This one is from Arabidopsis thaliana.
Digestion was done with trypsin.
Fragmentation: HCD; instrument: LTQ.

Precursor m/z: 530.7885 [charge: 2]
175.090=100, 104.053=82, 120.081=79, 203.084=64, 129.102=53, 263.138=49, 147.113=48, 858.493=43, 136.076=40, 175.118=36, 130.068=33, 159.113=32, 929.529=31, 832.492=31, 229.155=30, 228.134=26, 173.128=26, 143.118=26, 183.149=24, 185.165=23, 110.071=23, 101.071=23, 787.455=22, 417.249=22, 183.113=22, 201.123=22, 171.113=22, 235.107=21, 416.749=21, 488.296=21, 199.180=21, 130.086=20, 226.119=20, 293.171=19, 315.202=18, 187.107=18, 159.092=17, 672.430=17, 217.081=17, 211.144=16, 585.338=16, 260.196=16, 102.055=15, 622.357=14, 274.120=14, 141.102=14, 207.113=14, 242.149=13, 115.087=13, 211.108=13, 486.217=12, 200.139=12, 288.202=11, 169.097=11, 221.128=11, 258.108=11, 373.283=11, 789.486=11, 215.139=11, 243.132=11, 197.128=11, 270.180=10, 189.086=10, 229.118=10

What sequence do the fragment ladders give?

The neutral mass of the precursor (m/z 530.7885, 2+) is 1059.562 Da.

Take water plus a proton (19.018) as the start and read the y series from the C-terminus:
y1 147.113: +128.095 = K
y2 260.196: +113.083 = L/I
y3 373.283: +113.087 = L/I
y ion 672.430: +299.147 = a gap that could be L/I + W
y ion 787.455: +115.025 = D
y ion 858.493: +71.038 = A
y ion 929.529: +71.036 = A
The whole peptide (MH+) lies 131.04 above the last y ion, matching M

b ions read from the N-terminal end; the starting point is a proton (1.007):
b2 203.084: +202.077 = a gap that could be A + M, or D + S, or T + T
b3 274.120: +71.036 = A

That gives MAAD{299.147}LLK; these steps do not settle the rest. Mass does not tell L from I, so L stands for either.

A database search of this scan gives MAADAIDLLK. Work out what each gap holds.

AID weighs 299.148, for the gap of 299.147.
Calculated mass 1059.563 Da; observed 1059.562 Da.

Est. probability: 99%
Matched peaks:
ion	m/z
Imm-M	104.053
y1-H2O	129.102
y1-NH3	130.086
y1	147.113
a2	175.090
b2	203.084
AAD internal	258.108
y2	260.196
b3	274.120
y3	373.283
y6	672.430
y7	787.455
y8	858.493
y9	929.529